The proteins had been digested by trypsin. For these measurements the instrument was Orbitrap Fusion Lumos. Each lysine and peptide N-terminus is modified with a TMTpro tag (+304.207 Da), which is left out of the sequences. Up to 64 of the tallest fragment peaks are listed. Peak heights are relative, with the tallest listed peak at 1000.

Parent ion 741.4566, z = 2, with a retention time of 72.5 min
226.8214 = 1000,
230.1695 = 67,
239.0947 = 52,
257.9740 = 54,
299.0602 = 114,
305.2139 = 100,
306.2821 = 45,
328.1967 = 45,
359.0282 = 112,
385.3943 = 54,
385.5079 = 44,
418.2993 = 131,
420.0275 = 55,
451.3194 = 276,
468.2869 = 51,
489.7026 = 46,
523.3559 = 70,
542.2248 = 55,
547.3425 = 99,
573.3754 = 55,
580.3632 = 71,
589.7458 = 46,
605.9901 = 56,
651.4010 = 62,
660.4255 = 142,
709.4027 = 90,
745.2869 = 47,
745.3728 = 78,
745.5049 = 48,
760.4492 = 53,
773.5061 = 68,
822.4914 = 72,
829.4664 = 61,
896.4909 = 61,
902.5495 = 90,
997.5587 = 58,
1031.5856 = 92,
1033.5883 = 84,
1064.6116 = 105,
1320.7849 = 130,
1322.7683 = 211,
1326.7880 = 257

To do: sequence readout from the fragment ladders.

The uncharged mass of the precursor at m/z 741.4566 (2+) is 1480.899 Da.

y ions in order from the C-terminus, measured from water plus a proton (19.018):
y1 451.3194: +432.3016 = K(+304.21)
y2 580.3632: +129.0438 = E
y3 709.4027: +129.0395 = E
y4 822.4914: +113.0887 = L/I
y6 1064.6116: +242.1202 = possibly E + L/I, or N + Q
Between the last y ion and the whole peptide (MH+): 417.29 = L/I with the terminal +304.21

b series, N-terminal residue first, counted from a proton (1.007):
b1 418.2993: +417.2920 = L/I with the terminal +304.21
b2 547.3425: +129.0432 = E
b3 660.4255: +113.0830 = L/I
b4 773.5061: +113.0806 = L/I
b5 902.5495: +129.0434 = E
b6 1031.5856: +129.0361 = E
Step from the last b ion to MH+ less water: 432.31 = K(+304.21)

The peptide assignment is IELIEEK, for which the calculated mass is 1480.900 Da. These steps cannot tell L from I.

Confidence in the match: secure
What each peak is:
| m/z | ion |
|---|---|
| 305.2139 | tag ion |
| 418.2993 | b1 |
| 451.3194 | y1 |
| 468.2869 | y5^2 |
| 547.3425 | b2 |
| 580.3632 | y2 |
| 660.4255 | b3 |
| 709.4027 | y3 |
| 773.5061 | b4 |
| 822.4914 | y4 |
| 902.5495 | b5 |
| 1031.5856 | b6 |
| 1064.6116 | y6 |